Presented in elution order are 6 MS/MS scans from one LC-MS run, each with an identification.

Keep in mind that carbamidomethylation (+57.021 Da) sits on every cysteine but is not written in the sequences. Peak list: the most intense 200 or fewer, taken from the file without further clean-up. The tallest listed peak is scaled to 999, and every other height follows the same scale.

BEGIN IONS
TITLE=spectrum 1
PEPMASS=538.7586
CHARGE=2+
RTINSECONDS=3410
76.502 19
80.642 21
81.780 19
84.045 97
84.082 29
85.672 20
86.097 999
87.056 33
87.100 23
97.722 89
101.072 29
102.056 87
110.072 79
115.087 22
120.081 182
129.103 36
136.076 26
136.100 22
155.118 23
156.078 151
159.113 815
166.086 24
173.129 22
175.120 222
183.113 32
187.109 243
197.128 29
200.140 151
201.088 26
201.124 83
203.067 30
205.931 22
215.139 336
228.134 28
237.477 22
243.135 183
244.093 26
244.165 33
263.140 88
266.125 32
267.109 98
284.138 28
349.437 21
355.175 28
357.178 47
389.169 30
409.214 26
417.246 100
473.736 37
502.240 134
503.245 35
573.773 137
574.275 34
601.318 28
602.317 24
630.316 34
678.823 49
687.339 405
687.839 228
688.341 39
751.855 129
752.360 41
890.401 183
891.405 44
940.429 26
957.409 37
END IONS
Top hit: SVSDSVFAQH [0.99]
Calculated mass: 1075.4934 Da
Precursor mass error: +8.5 ppm
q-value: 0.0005
Fragment ions:
y1 156.078
y2 284.138
y3 355.175
y4 502.240
y5 601.318
y8 890.401
b2 187.109
b4 389.169
y2-H2O 266.125
y2-NH3 267.109
a2 159.113
imm. Q-NH3 84.045
imm. Q 101.072
imm. H 110.072
imm. F 120.081
y4 isotope 503.245
y8 isotope 891.405

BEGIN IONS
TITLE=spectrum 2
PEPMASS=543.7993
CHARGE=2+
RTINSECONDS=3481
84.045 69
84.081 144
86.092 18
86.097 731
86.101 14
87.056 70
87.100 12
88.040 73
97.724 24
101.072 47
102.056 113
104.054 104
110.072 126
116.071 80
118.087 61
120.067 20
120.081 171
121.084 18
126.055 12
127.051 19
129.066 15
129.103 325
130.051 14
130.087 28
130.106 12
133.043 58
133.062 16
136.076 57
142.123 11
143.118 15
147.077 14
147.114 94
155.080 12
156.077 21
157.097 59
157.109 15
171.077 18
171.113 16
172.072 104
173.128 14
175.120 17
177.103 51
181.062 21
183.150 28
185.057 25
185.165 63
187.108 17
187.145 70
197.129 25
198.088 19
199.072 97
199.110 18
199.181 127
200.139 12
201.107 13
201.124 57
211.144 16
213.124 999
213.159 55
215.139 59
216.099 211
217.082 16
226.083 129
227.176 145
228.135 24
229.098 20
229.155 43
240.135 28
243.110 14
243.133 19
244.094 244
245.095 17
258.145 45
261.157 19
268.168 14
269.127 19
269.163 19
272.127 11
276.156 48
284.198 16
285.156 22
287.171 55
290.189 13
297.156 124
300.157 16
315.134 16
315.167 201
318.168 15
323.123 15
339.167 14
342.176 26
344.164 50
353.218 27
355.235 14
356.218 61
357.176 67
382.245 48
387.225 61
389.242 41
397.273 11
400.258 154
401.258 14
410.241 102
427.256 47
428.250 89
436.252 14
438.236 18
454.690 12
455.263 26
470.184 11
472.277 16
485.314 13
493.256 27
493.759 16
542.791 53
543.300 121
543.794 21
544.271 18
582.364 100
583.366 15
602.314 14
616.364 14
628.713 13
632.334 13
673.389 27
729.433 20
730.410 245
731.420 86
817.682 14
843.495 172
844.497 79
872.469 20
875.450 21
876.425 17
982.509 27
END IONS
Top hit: NELGGNLIEK [0.99]
Calculated mass: 1085.5717 Da
Precursor mass error: +11.4 ppm
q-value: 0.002
Fragment ions:
y1 147.114
y2 276.156
y3 389.242
y5 616.364
y6 673.389
y7 730.410
y8 843.495
b2 244.094
b3 357.176
y1-H2O 129.103
y1-NH3 130.087
y2-H2O 258.145
b2-H2O 226.083
b3-H2O 339.167
a1 87.056
a2 216.099
parent++ 543.794
int. LGG 228.135
int. GNL 285.156
int. ELG 300.157
int. LGGN 342.176
int. LIE 356.218
imm. E-H2O 84.045
imm. K-NH3 84.081
imm. L/I 86.097
imm. E 102.056
imm. L/I isotope 87.100
y1-H2O isotope 130.106
b2 isotope 245.095
y7 isotope 731.420
y8 isotope 844.497

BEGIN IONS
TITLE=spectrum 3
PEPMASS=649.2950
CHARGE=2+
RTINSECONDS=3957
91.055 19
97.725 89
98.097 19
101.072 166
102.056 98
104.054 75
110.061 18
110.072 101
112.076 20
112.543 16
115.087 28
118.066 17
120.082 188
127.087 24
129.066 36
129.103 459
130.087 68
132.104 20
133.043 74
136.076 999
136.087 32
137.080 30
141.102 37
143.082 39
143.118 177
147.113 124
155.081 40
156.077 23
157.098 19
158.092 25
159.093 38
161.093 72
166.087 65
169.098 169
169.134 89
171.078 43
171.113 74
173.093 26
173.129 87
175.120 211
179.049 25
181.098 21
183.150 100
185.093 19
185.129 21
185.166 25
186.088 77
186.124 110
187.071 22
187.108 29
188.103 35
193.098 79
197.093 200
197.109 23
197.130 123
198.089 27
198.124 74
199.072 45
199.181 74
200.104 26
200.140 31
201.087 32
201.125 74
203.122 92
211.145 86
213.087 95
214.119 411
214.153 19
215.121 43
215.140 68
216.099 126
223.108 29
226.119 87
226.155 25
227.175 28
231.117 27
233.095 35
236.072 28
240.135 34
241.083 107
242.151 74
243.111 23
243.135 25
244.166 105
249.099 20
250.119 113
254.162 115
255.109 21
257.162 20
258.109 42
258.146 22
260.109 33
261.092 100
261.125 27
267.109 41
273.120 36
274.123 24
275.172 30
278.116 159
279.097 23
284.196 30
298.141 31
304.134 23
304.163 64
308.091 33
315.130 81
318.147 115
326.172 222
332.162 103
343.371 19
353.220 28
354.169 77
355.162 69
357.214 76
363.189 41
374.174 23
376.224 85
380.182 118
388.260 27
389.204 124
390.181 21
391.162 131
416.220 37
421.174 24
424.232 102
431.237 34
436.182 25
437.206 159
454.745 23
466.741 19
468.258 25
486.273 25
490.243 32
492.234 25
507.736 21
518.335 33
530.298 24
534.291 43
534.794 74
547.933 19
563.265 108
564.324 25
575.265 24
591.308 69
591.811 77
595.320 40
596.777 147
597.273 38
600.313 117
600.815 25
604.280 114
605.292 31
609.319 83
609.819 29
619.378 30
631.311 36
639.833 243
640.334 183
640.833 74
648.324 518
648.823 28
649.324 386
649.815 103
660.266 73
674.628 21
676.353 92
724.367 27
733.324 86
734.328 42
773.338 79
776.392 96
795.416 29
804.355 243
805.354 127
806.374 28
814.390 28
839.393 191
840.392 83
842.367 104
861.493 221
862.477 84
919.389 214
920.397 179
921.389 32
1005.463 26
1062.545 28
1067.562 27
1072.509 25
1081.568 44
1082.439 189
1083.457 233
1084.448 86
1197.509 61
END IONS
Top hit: VNYDAENWER selected as M+2 [0.99]
Calculated mass: 1294.5578 Da
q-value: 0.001
Fragment ions:
y1 175.120
y2 304.163
y3 490.243
y4 604.280
y5 733.324
y6 804.355
y7 919.389
y8 1082.439
b2 214.119
y1-NH3 158.092
b2-NH3 197.093
a2 186.124
int. AEN 315.130
imm. E 102.056
imm. Y 136.076
imm. W 159.093
imm. Y isotope 137.080
b2 isotope 215.121
y5 isotope 734.328
y6 isotope 805.354
y7 isotope 920.397

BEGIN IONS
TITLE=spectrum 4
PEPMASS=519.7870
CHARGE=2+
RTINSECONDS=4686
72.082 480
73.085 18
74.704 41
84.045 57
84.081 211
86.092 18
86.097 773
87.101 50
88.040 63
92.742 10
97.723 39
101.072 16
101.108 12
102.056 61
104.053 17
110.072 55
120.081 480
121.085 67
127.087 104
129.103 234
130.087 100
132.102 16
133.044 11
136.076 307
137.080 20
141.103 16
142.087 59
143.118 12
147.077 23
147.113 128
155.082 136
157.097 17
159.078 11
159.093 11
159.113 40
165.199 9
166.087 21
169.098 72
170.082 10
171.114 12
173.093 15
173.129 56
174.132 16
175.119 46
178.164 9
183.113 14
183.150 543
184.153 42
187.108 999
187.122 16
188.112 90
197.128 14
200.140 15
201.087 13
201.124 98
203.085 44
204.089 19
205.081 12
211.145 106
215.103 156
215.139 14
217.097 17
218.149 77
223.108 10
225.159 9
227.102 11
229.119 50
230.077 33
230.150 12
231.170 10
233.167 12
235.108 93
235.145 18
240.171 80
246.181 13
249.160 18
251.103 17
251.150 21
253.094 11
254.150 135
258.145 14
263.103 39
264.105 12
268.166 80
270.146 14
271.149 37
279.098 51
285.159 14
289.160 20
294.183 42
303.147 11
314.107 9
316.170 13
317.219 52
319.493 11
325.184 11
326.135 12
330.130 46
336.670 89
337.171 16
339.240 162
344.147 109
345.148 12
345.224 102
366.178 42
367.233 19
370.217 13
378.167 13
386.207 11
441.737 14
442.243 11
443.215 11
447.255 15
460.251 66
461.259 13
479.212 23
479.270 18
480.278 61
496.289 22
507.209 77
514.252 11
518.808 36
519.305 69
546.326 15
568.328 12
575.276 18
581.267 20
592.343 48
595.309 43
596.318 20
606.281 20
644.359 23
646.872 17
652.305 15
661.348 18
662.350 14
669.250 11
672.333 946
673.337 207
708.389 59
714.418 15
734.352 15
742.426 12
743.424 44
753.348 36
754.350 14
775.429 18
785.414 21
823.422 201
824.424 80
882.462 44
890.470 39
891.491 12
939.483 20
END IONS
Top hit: VGPIPDDLGR [0.99]
Calculated mass: 1037.5506 Da
Precursor mass error: +8.5 ppm
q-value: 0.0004
Fragment ions:
y1 175.119
y3 345.224
y4 460.251
y5 575.276
y6 672.333
y6++ 336.670
y7 785.414
y8 882.462
y8++ 441.737
y9 939.483
b2 157.097
b3 254.150
b4 367.233
y4-H2O 442.243
a2 129.103
a4 339.240
int. GPI 268.166
int. DDL 344.147
imm. V 72.082
imm. L/I 86.097
imm. D 88.040
imm. V isotope 73.085
imm. L/I isotope 87.101
y6++ isotope 337.171
int. DDL isotope 345.148
y4 isotope 461.259
y6 isotope 673.337

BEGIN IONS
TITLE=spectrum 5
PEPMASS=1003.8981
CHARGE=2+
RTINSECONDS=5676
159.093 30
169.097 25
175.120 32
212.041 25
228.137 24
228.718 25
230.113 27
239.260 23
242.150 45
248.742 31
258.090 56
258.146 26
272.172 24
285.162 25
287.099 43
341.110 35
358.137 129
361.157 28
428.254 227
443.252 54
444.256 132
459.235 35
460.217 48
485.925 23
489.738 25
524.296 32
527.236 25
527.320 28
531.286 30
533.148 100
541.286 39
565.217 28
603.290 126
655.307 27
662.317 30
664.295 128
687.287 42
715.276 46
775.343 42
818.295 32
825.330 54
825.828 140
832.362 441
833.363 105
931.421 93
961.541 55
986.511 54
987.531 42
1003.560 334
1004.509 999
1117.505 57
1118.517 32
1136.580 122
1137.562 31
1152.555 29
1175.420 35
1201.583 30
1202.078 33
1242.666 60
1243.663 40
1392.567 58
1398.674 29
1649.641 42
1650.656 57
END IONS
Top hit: AGNDPCCDWVGGDGSGHFV [0.90]
Calculated mass: 2005.7683 Da
Precursor mass error: +6.6 ppm
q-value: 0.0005
Fragment ions:
y4 459.235
y6 603.290
y8 775.343
y9 832.362
y10 931.421
y11 1117.505
y13 1392.567
y15 1649.641
y15++ 825.330
b4 358.137
b10 1175.420
b4-NH3 341.110
int. GND 287.099
int. DPCC 533.148
int. PCCDWV 818.295
imm. W 159.093
y9 isotope 833.363
y11 isotope 1118.517
y15 isotope 1650.656

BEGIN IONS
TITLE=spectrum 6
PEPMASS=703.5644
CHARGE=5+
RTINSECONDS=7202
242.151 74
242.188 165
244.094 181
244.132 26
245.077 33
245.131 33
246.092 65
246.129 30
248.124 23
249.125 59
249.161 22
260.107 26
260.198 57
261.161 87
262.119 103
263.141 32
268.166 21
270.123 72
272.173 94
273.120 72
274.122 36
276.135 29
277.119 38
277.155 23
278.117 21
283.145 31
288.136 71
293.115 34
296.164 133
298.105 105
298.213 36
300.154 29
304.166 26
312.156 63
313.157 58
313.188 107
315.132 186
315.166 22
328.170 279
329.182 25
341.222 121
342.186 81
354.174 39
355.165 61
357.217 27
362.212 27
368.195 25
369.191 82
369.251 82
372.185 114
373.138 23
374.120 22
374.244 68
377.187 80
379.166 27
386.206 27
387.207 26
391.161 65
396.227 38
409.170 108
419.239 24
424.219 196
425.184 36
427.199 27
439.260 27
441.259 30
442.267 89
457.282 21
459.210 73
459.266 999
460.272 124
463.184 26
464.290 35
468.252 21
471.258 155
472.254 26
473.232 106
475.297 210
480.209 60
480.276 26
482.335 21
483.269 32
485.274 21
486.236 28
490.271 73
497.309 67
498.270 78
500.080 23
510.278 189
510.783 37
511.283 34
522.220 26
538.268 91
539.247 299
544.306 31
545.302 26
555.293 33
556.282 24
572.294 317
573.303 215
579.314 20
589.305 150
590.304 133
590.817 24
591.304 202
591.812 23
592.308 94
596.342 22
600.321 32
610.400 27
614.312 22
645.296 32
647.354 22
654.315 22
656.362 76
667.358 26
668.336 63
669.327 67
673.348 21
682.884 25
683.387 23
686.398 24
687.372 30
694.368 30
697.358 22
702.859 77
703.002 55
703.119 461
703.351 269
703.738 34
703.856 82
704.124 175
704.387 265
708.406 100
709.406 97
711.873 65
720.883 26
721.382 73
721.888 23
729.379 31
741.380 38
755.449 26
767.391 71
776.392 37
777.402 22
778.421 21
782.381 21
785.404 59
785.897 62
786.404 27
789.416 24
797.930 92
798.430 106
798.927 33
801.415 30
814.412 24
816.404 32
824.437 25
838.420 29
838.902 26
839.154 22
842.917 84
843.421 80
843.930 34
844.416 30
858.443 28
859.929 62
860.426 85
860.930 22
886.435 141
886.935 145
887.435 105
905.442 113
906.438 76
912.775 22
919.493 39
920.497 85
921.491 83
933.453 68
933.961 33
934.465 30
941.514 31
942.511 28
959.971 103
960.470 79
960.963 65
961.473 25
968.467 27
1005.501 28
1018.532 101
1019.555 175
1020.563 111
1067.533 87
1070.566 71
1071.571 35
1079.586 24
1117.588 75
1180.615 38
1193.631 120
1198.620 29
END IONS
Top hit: LKPEQLADLKNNTEFSDEELQEWYKGFLK selected as M+1 [0.90]
Calculated mass: 3511.7511 Da
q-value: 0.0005
Fragment ions:
y2 260.198
y4 464.290
y6 755.449
y8 1070.566
y9 1198.620
y10++ 656.362
y11++ 720.883
y12++ 785.404
y13++ 842.917
y14++ 886.435
y15++ 959.971
b2 242.188
b5 596.342
b12++ 682.884
b14++ 797.930
y9-H2O 1180.615
y9-H2O++ 590.817
y9-NH3++ 591.304
y10-H2O++ 647.354
y11-H2O++ 711.873
y12-H2O++ 776.392
b5-NH3 579.314
b14-NH3++ 789.416
y9-NH3++ isotope 591.812
b12++ isotope 683.387
y11++ isotope 721.382
y11++ 2nd isotope 721.888
b14++ isotope 798.430
b14++ 2nd isotope 798.927
y13++ isotope 843.421
y13++ 2nd isotope 843.930
y14++ isotope 886.935
y14++ 2nd isotope 887.435
y15++ isotope 960.470
y8 isotope 1071.571

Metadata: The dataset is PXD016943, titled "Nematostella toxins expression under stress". Species of origin: Nematostella vectensis. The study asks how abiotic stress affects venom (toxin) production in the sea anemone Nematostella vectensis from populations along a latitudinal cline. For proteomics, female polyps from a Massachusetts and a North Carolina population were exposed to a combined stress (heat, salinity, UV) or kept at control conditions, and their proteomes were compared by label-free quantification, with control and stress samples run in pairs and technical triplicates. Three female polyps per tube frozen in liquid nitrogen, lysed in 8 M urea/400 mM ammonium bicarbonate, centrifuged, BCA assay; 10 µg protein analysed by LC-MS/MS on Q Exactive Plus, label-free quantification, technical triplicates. The sample: material: whole polyps (3 females pooled); strain: North Carolina population; treatment: control (20 °C, normal conditions). Peptides were produced with trypsin as the protease. The method of fragmentation was HCD.